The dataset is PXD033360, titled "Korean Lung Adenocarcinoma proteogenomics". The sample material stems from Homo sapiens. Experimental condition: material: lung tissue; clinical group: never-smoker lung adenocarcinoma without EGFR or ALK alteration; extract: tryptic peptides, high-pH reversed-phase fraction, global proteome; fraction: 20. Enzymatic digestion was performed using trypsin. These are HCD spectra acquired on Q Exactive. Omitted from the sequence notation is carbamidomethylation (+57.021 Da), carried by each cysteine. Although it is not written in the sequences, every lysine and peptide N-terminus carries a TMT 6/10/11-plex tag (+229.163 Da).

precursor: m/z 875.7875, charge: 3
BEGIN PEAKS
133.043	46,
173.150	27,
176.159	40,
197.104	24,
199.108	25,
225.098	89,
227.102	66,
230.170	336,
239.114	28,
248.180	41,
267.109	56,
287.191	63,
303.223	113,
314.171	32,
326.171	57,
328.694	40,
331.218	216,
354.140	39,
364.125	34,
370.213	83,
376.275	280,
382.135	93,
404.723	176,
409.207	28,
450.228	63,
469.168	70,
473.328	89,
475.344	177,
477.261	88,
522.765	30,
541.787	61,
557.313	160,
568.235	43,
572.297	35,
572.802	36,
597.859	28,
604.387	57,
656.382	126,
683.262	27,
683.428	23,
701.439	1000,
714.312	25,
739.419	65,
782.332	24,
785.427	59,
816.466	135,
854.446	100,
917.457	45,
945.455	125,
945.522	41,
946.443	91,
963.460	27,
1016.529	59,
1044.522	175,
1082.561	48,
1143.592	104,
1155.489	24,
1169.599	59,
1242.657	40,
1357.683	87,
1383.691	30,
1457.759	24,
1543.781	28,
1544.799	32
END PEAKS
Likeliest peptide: TPEVT[+27.9949]CVVVDVSHEDPEVK, good, 90%
Elemental formula: C108[13C]8H187N25[15N]2O39S | Calculated monoisotopic mass: 2624.3409 Da | Mass error: -0.1 ppm | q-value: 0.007 | Residues the ladder does not order: P2-E3, H13-E14
What each peak is:
701.439	y4
230.170	tag ion
376.275	y1
331.218	b1
475.344	y2
1044.522	b7
557.313	b3
816.466	y5
656.382	b4
945.455	b6
303.223	a1
1143.592	b8
382.135	internal HED
225.098	internal SH
1357.683	b10
469.168	internal SHED
227.102	internal PE
541.787	y7(2+)
1016.529	a7
785.427	b5
1169.599	y8
326.171	internal PEV
604.387	y3
267.109	internal HE
1082.561	y7
133.043	immonium C(cam)
917.457	a6
1242.657	b9
354.140	internal SHE
364.125	internal HED-18
314.171	internal VVD
1383.691	y10
239.114	internal HE-28
1543.781	b12
714.312	internal PEVT[+27.9949]CV
199.108	internal PE-28
197.104	internal SH-28
683.428	y4-18